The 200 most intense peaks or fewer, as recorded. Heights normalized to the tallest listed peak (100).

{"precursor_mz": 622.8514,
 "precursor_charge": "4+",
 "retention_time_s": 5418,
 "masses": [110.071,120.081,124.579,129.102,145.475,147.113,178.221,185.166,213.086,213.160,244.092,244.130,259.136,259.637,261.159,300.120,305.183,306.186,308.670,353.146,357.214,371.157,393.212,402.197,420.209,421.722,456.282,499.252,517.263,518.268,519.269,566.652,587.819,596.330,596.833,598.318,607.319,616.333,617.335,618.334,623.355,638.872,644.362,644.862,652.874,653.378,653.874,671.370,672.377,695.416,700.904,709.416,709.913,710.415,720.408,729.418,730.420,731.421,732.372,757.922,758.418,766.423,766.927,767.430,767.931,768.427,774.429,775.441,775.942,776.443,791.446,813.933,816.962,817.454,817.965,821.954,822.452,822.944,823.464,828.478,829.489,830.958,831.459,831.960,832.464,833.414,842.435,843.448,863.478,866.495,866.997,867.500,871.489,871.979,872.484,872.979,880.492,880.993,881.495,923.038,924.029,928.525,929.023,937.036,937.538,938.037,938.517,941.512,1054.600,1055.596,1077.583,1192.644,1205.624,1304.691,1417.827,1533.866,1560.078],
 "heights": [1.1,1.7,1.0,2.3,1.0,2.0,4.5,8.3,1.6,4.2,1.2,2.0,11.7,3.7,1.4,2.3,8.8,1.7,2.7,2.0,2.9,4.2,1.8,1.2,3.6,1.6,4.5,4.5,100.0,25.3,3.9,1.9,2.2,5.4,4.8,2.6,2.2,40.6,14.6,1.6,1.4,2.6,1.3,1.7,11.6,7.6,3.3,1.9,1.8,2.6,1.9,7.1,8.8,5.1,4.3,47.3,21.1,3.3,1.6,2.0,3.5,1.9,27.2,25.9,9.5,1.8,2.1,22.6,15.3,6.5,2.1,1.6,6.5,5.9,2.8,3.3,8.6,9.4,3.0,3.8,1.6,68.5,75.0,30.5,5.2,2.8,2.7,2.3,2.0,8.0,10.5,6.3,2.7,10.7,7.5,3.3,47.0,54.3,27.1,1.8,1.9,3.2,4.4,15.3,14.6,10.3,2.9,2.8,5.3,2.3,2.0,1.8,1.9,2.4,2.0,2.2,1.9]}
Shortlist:
  KDIVTNNGVIHLIDQVLVPDSAK | 0.99
Modified residues: none
Calculated mass: 2487.3697 Da
Precursor error: +2.7 ppm
Explained intensity: 85%
Backbone bonds with an ion: 19 of 22
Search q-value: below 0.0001
Observed mass: 2487.376 Da
Residues the ladder does not order: K1-D2, T5-N6, S21-A22
Explained peaks:
517.263: y5
831.459: b15(2+) isotope
830.958: b15(2+)
880.993: b16(2+) isotope
729.418: y7
880.492: b16(2+)
616.333: y6
831.960: b15(2+) 2nd isotope
766.927: b14(2+)
881.495: b16(2+) 2nd isotope
767.430: b14(2+) isotope
518.268: y5 isotope
730.420: y7 isotope
937.036: b17(2+)
937.538: b17(2+) isotope
617.335: y6 isotope
259.136: y5(2+)
652.874: b12(2+)
871.979: b16-NH3(2+)
938.037: b17(2+) 2nd isotope
767.931: b14(2+) 2nd isotope
305.183: y3
709.913: b13(2+) isotope
822.452: b15-NH3(2+)
185.166: internal-IV-CO
653.378: b12(2+) isotope
872.484: b16-NH3(2+) isotope
709.416: b13(2+)
596.330: b11(2+)
1054.600: b10
832.464: b15(2+) 3rd isotope
710.415: b13(2+) 2nd isotope
596.833: b11(2+) isotope
499.252: y5-H2O
456.282: b4
929.023: b17-NH3(2+) isotope
213.160: internal-IV
371.157: internal-PDSA
519.269: y5 2nd isotope
828.478: y8
259.637: y5(2+) isotope
420.209: y4
758.418: b14-NH3(2+)
653.874: b12(2+) 2nd isotope
731.421: y7 2nd isotope
872.979: b16-NH3(2+) 2nd isotope
821.954: b15-H2O(2+)
928.525: b17-NH3(2+)
357.214: b3
941.512: b9
871.489: b16-H2O(2+)
308.670: y6(2+)
842.435: b8
598.318: y6-H2O
129.102: y1-H2O
1055.596: b10 isotope
300.120: internal-PDS
587.819: b11-NH3(2+)
147.113: y1
244.130: b2
757.922: b14-H2O(2+)
1417.827: b13
700.904: b13-NH3(2+)
671.370: b6
768.427: b14(2+) 3rd isotope
393.212: b7(2+)
644.862: b12-NH3(2+) isotope
306.186: y3 isotope
213.086: internal-PD
618.334: y6 2nd isotope
829.489: y8 isotope
421.722: b8(2+)
644.362: b12-NH3(2+)
402.197: y4-H2O
244.092: internal-DQ
110.071: H immonium
Likely co-fragmented peptide: RDALEFTPFAIEVGFR/3 at m/z 623.33, with y5 607.319, y6 720.408, b6 732.372, y7 791.446, b7 833.414, y8 938.517

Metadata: The peptides result from digestion with trypsin. Instrument and fragmentation method: Orbitrap Fusion Lumos, HCD.